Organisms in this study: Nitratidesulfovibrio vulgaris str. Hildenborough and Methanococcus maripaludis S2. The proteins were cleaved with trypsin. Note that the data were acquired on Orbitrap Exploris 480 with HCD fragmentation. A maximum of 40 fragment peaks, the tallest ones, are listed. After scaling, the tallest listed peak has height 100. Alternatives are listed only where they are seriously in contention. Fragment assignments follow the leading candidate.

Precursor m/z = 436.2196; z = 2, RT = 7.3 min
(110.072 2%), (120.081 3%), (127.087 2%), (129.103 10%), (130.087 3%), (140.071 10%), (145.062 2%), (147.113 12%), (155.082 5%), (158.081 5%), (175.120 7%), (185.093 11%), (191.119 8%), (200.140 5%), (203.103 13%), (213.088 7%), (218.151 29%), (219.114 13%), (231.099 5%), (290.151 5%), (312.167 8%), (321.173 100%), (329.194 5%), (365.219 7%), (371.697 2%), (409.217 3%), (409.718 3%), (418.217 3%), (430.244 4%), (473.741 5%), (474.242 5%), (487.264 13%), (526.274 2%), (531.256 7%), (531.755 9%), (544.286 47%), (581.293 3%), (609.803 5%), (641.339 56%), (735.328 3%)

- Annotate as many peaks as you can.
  {"y1 +R": 175.120, "y3 +GP": 329.194, "y4 +T": 430.244, "y5 +G": 487.264, "y6 +G": 544.286, "y7 +P": 641.339, "y7^2+": 321.173, "y8^2+ +T": 371.697, "b2 +ET": 231.099, "y3-NH3": 312.167, "y6-H2O": 526.274, "b2-H2O": 213.088, "a2": 203.103, "internal PG-CO": 127.087, "internal PG": 155.082}

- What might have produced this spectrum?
  * ETPGGTGPR (confidence 0.99)

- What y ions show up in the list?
  y1, y3, y4, y5, y6, y7 and y8.

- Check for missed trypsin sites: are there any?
  No.

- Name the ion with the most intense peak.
  m/z 321.173 is assigned as y7^2+, that is, the last 7 residues (PGGTGPR), charge 2+.